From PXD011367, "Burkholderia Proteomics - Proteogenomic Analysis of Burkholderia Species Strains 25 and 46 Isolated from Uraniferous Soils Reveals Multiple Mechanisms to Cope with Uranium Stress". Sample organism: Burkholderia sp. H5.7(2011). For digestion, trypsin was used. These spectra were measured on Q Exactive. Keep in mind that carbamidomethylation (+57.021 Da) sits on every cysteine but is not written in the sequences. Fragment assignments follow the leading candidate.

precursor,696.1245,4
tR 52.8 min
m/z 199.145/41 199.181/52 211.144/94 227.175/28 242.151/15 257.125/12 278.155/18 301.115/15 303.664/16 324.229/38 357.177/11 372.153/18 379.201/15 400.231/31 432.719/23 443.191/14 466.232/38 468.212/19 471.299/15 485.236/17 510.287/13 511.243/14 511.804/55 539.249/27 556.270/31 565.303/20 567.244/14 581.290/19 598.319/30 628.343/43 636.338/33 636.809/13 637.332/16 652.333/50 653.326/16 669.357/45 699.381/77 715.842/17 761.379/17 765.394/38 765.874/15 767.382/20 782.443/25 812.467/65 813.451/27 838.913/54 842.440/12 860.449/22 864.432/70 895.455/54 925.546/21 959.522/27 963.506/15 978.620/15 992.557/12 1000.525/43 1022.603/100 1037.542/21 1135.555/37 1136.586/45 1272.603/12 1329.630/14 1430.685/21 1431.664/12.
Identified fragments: y2 at 278.155, y3 at 379.201, y4 at 466.232, y5 at 565.303, y6 at 636.338, y7 at 767.382, y8 at 864.432, y8^2 at 432.719, y9 at 963.506, y11 at 1135.555, y12 at 1272.603, y12^2 at 636.809, y13 at 1329.630, y14 at 1430.685, y14^2 at 715.842, y16^2 at 838.913, y17^2 at 895.455, y19^2 at 1000.525, b2 at 227.175, b6 at 598.319, b7 at 669.357, b8 at 782.443, b19^2 at 959.522, b6-NH3 at 581.290, b7-NH3 at 652.333, a2 at 199.181, internal LP at 211.144, internal NAA at 257.125, internal ADN at 301.115, internal LPI at 324.229, internal ADNA at 372.153, internal PIIF at 471.299
First choice: LIADNAALPIIFVTGHGDVPMAVSTMK
Probability correct: 99%
Modified residues: none
Elemental formula: C125H205N31O36S2
Mass error: +3.0 ppm
Cleavages seen: 18 of 26
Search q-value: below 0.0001
From protein: Response regulator (styR, A0A095FFG9)
Observed mass: 2780.469 Da